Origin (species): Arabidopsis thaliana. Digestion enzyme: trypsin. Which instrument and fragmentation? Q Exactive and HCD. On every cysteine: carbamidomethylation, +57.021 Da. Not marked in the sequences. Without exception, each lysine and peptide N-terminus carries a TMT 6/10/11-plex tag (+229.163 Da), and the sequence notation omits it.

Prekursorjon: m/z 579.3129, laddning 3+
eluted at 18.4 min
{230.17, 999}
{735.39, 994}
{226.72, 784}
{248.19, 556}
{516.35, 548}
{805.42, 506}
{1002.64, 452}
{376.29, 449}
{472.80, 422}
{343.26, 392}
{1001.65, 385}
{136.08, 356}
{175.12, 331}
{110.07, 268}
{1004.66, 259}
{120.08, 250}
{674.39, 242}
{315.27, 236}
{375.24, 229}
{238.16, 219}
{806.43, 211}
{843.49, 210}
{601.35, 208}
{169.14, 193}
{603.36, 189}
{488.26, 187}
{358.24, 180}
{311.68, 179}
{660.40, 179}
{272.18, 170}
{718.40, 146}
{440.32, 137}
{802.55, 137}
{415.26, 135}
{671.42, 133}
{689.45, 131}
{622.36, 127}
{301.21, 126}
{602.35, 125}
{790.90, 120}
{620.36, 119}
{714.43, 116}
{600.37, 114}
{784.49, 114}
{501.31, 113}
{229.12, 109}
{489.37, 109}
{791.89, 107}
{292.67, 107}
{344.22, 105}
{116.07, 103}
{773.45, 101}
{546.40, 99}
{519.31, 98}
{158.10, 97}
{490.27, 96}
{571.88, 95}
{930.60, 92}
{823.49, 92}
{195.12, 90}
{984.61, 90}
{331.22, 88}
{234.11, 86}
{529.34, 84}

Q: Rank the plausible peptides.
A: TTSTDPVSDIDVTR, firm

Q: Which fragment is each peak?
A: [(175.12, "y1"), (375.24, "y3"), (490.27, "y4"), (603.36, "y5"), (718.40, "y6"), (805.42, "y7"), (331.22, "b1"), (519.31, "b3"), (620.36, "b4"), (735.39, "b5"), (158.10, "y1-17"), (602.35, "b4-18"), (230.17, "intact tag"), (806.43, "y7 13C")]

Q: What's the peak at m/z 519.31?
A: The peak at m/z 519.31 is the ion b3, which here means the first 3 residues (TTS), charge 1+.

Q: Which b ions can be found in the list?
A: b1, b3, b4 and b5.

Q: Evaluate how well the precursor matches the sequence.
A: Taking 579.3019 as the calculated m/z, the error equals +19.0 ppm.